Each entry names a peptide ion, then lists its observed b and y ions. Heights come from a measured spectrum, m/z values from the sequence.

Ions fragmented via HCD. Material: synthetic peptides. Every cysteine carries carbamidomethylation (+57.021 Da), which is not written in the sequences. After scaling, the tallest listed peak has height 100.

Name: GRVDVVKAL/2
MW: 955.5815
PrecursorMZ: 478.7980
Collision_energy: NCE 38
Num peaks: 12
132.10 24 y1
203.14 16 y2
214.13 6 b2
331.23 8 y3
413.25 32 b8++
428.23 89 b4
430.30 1 y4
527.29 100 b5
626.36 70 b6
644.40 10 y6
754.46 35 b7
825.49 2 b8

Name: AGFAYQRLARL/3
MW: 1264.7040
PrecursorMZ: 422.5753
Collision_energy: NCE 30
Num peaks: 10
129.07 9 b2
276.13 5 b3
288.20 1 y2
359.24 3 y3
378.75 5 y6++
460.28 37 y7++
472.32 3 y4
495.80 85 y8++
569.33 50 y9++
597.84 100 y10++

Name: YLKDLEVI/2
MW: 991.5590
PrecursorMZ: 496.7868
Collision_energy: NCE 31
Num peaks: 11
132.10 100 y1
231.17 27 y2
277.15 11 b2
381.71 5 b6++
405.25 8 b3
520.28 22 b4
633.36 19 b5
716.42 25 y6
762.40 82 b6
829.50 5 y7
861.47 30 b7

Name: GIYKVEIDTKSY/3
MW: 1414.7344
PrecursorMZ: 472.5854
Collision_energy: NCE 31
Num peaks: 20
171.11 66 b2
182.08 100 y1
199.11 6 y3++
269.11 53 y2
307.15 6 y5++
334.18 11 b3
345.69 3 b6++
363.69 4 y6++
397.21 47 y3
462.27 4 b4
498.26 63 y4
541.79 49 y9++
613.28 66 y5
617.84 1 b11++
623.32 79 y10++
690.38 49 b6
726.37 24 y6
855.41 27 y7
954.48 54 y8
1082.57 4 y9

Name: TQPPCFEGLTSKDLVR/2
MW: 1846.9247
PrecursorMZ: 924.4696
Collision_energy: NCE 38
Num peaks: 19
175.12 23 y1
230.11 22 b2
274.19 3 y2
387.27 37 y3
502.30 9 y4
630.39 3 y5
632.85 2 y11++
712.86 14 y12++
717.43 13 y6
761.39 45 y13++
809.92 100 y14++
818.47 27 y7
931.56 10 y8
988.58 49 y9
1117.62 28 y10
1264.69 29 y11
1424.72 15 y12
1521.77 16 y13
1618.83 10 y14